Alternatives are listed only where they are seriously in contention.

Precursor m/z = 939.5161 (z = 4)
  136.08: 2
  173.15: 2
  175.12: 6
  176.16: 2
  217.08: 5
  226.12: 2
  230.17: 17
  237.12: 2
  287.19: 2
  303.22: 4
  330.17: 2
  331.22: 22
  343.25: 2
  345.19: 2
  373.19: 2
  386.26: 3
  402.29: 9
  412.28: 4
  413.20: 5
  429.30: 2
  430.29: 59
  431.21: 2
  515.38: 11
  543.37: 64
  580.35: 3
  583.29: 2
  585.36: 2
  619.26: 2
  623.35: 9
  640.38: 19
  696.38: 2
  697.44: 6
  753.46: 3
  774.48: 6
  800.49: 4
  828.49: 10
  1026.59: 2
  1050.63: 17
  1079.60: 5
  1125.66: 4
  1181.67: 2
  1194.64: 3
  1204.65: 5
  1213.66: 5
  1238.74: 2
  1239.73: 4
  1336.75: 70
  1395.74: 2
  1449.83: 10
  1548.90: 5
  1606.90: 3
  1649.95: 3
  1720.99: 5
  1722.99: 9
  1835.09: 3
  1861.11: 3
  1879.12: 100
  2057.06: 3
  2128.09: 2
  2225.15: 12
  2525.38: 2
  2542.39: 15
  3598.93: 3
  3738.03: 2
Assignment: (tmt)-INQLSELADPLK(tmt)DELNLADSEVDNQK(tmt)R
Confidence: 0.60
Not ruled out: none in contention
Labelled peaks:
175.12,y1+
230.17,whole tag
343.25,b1+
429.30,a2+
585.36,b3+
774.48,y4+
1204.65,y8+
1213.66,b9+
2525.38,y18-NH3+
2542.39,y18+

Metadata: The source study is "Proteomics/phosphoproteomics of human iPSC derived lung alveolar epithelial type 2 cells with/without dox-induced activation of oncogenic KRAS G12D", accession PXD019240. Species of origin: Homo sapiens. Sample details: strain: iPSC line with NKX2-1 GFP and SFTPC tdTomato reporters; material: iPSC-derived alveolar epithelial type 2 cells; genotype: doxycycline-inducible KRAS G12D in AAVS1; extract: whole proteome; tmt mix: doxycycline vs vehicle. Digestion was done with trypsin. Analysis was carried out on Q Exactive HF-X. Charge deconvolution was applied to those fragments whose charge was readable.